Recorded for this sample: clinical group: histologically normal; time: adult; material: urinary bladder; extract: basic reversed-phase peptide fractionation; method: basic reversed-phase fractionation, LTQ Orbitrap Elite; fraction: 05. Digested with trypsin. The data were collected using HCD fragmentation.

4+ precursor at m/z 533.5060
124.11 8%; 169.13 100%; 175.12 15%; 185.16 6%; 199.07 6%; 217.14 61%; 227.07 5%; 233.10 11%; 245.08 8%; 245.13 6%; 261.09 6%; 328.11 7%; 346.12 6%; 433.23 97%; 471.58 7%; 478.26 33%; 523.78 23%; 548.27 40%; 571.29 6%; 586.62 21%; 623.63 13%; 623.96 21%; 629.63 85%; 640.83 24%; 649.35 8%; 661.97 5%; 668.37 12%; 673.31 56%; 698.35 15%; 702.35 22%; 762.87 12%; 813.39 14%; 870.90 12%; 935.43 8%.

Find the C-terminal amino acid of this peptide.
Arginine, symbol R.

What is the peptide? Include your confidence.
LMEN[Deamidated]TEDWRPRPGTGQSR [very high]

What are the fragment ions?
175.12 [y1], 217.14 [a2], 227.07 [internal-EN[Deamidated]-H2O], 233.10 [internal-ME-CO], 245.08 [internal-EN[Deamidated]], 245.13 [b2], 261.09 [internal-ME], 328.11 [internal-EN[Deamidated]T-H2O], 346.12 [internal-EN[Deamidated]T], 433.23 [y11 3+], 471.58 [y12 3+], 478.26 [y9 2+], 586.62 [y15 3+], 623.96 [b16 3+], 629.63 [y16 3+], 640.83 [y11-NH3 2+], 649.35 [y11 2+], 673.31 [y17 3+], 698.35 [y12-NH3 2+], 702.35 [y7], 762.87 [y13-NH3 2+], 813.39 [y14-NH3 2+], 870.90 [y15-NH3 2+], 935.43 [b16 2+]

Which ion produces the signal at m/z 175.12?
The peak at m/z 175.12 belongs to y1, i.e. the last residue (R), charge 1+.

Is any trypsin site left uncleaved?
None were missed.